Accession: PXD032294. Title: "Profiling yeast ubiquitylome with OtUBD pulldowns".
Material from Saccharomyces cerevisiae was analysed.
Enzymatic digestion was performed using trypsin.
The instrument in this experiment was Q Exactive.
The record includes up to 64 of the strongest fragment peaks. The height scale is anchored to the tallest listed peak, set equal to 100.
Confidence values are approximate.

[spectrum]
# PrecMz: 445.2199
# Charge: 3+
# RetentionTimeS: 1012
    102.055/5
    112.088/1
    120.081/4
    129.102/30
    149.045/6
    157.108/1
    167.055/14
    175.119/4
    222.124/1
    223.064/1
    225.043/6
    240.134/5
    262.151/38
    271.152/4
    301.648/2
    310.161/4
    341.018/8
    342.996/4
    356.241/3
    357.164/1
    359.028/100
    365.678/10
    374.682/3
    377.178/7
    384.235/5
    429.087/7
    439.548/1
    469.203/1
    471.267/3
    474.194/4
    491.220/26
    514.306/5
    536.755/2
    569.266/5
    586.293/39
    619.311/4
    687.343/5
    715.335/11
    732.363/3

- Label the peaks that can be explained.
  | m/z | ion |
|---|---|
| 175.119 | y1+ +R |
| 262.151 | y2+ +S |
| 377.178 | y3+ +D |
| 491.220 | y4+ +N |
| 619.311 | y5+ +K |
| 310.161 | y5++ |
| 374.682 | y6++ +E |
| 271.152 | b2+ +RN |
| 384.235 | b3+ +L |
| 471.267 | b4+ +S |
| 586.293 | b5+ +D |
| 715.335 | b6+ +E |
| 536.755 | b9++ +KND |
| 157.108 | y1-H2O+ |
| 474.194 | y4-NH3+ |
| 301.648 | y5-NH3++ |
| 365.678 | y6-H2O++ |
| 569.266 | b5-NH3+ |
| 356.241 | a3+ |
| 687.343 | a6+ |
| 439.548 | precursor-NH3+++ |
| 102.055 | immonium E |
| 112.088 | immonium R-NH3 |

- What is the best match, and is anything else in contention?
  RNLSDEKNDSR - confident

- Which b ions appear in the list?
  b2, b3, b4, b5, b6 and b9.

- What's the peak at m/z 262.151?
  The ion y2+ gives the peak at m/z 262.151; it corresponds to the last 2 residues (SR), charge 1+.

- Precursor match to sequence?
  From the calculated m/z, 445.2200, an error of -0.3 ppm follows.